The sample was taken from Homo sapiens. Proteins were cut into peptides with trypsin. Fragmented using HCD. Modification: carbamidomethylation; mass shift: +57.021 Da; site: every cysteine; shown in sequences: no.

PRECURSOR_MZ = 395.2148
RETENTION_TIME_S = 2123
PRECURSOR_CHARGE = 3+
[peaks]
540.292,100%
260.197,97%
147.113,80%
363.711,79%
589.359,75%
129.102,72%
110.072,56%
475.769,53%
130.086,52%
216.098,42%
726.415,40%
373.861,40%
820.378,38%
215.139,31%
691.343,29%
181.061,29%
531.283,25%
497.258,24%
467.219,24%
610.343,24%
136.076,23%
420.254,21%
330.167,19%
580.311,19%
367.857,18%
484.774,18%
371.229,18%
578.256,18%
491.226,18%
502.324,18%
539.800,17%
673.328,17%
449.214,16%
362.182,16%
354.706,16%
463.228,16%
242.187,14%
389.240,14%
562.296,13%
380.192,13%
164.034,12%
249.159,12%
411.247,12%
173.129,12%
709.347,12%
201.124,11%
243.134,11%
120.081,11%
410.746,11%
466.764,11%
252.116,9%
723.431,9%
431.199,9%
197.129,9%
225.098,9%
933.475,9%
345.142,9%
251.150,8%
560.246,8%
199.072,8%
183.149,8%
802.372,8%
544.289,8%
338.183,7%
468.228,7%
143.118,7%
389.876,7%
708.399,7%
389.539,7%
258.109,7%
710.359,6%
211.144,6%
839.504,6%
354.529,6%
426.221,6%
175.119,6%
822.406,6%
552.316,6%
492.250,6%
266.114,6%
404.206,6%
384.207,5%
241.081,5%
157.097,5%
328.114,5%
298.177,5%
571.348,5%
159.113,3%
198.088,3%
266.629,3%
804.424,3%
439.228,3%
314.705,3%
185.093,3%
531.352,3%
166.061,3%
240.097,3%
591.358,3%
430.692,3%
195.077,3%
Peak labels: 110.072 (Imm-H); 129.102 (y1-H2O); 130.086 (y1-NH3); 147.113 (y1); 173.129 (int(SL-CO)); 198.088 (b2-H2O); 199.072 (b2-NH3); 201.124 (int(SL)); 215.139 (int(EI-CO)); 216.098 (b2); 225.098 (int(HS)); 240.097 (int(QE-H2O)); 242.187 (y2-H2O); 243.134 (int(EI)); 251.150 (int(IH)); 258.109 (int(QE)); 260.197 (y2); 328.114 (b3-NH3); 330.167 (int(SLQ(deam))); 338.183 (int(IHS)); 345.142 (b3); 354.706 (y6-H2O^2); 362.182 (int(EIH-H2O)); 363.711 (y6^2); 371.229 (y3-H2O); 380.192 (int(EIH)); 389.240 (y3); 389.539 (prec-NH3^3); 389.876 (prec-NH3^3 isotope); 411.247 (y7-H2O^2); 420.254 (y7^2); 475.769 (y8-H2O^2); 484.774 (y8^2); 502.324 (y4); 539.800 (y9-H2O^2); 540.292 (y9-NH3^2); 571.348 (y5-H2O); 578.256 (b5-NH3); 589.359 (y5); 708.399 (y6-H2O); 726.415 (y6); 839.504 (y7)
Peptide: SQEIHSLQ(deam)LK (0.99)
Mods: deamidation on Q8
Elemental formula: C51H86N14O18
Precursor error: -1.6 ppm
Share of listed intensity explained: 63%
Taxon: Homo sapiens
Order taken from the database: S1-Q2
Further peaks fit a co-eluting peptide: IYSPIIAHNR (3+, m/z 395.22): 175.119 (y1); 426.221 (y3); 497.258 (y4); 610.343 (y5); 723.431 (y6)